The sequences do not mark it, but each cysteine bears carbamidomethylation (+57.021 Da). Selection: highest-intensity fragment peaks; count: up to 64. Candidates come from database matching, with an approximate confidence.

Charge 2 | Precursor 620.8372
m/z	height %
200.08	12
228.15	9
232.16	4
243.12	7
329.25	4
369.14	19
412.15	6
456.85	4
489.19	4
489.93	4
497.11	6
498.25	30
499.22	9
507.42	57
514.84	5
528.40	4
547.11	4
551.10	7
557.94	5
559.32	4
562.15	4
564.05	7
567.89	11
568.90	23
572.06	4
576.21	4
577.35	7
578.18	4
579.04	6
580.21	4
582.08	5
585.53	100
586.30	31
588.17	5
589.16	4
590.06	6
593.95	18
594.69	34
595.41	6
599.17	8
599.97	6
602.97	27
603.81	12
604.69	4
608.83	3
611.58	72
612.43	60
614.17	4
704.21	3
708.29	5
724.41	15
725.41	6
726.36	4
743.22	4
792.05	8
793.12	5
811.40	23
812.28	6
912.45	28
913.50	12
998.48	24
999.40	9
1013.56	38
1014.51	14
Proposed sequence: NLTTSLLEHGR
P(correct): 0.99
Also possible: -
Modified residues: none
Molecular formula: C52H89N17O18
Error: +2.2 ppm
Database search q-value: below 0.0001
From protein: Large ribosomal subunit protein bL17 (rplQ, A0AAC9QT67)
Residues: 20-30
Protein's organism: Eubacterium limosum
Observed mass: 1239.660 Da
Residues whose order the peaks leave open: N1-L2, G10-R11
Labelled peaks: precursor-H2O^2 (611.58), y9^2 (507.42), y9 (1013.56), y4 (498.25), y8 (912.45), y7 (811.40), y3 (369.14), y6 (724.41), y9 isotope (1014.51), a2 (200.08), y8 isotope (913.50), b2 (228.15), y7 isotope (812.28), b4-H2O (412.15), b3 (329.25), y2 (232.16), y8^2 (456.85)

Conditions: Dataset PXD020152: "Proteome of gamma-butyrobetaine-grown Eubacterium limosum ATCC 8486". Taxonomy: Eubacterium limosum. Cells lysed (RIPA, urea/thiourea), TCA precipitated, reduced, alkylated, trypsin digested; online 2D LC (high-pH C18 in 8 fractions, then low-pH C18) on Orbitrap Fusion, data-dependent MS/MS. Proteins were digested with trypsin. Acquisition instrument: Orbitrap Fusion. MS2 resolution: low (0.5 m/z tolerance).